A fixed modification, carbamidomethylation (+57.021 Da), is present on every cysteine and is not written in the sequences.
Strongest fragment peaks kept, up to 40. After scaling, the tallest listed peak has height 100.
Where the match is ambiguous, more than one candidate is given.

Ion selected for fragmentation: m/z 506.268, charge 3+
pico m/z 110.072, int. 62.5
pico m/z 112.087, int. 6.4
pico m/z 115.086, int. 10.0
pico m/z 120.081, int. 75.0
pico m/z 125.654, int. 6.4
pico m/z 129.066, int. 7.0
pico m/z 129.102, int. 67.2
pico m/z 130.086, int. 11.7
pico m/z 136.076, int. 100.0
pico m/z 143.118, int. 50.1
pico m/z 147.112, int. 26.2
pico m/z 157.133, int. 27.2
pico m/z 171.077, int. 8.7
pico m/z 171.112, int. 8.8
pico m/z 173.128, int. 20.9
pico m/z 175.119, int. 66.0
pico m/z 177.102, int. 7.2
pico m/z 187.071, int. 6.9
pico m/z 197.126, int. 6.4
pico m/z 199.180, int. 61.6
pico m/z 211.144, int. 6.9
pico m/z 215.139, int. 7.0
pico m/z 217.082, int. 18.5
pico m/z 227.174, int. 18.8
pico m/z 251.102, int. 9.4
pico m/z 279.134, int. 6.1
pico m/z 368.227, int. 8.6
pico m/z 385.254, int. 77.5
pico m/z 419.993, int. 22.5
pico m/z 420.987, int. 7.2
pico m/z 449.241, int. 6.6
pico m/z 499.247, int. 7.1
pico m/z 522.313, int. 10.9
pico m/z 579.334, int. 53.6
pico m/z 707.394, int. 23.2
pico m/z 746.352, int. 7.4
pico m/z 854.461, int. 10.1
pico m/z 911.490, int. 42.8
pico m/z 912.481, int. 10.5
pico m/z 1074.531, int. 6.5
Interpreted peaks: 110.072: imm H, 112.087: imm R-NH3, 120.081: imm F, 136.076: imm Y, 175.119: y1, 197.126: int LT-H2O, 199.180: a2, 211.144: int PL, 215.139: int LT, 217.082: int TD, 227.174: b2, 368.227: y3-NH3, 385.254: y3, 522.313: y4, 579.334: y5, 707.394: y6, 854.461: y7, 911.490: y8
Hits: {"ILTDYGFQGHPLR": "99%"}
Mods: none
Intensity explained: 66%
Bonds covered: 8 of 12
Measured neutral mass: 1515.782 Da
Order not shown by the fragments: T3-Y5, P11-L12

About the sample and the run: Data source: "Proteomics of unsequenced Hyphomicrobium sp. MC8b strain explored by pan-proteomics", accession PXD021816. Sample organism: Hyphomicrobium sp. MC8b. Conditions of this sample: strain: MC8b; material: cells; medium: mineral minimal medium; time: exponential phase; genome: PRJEB40967. Digestion was done with trypsin. Acquisition instrument: Q Exactive HF.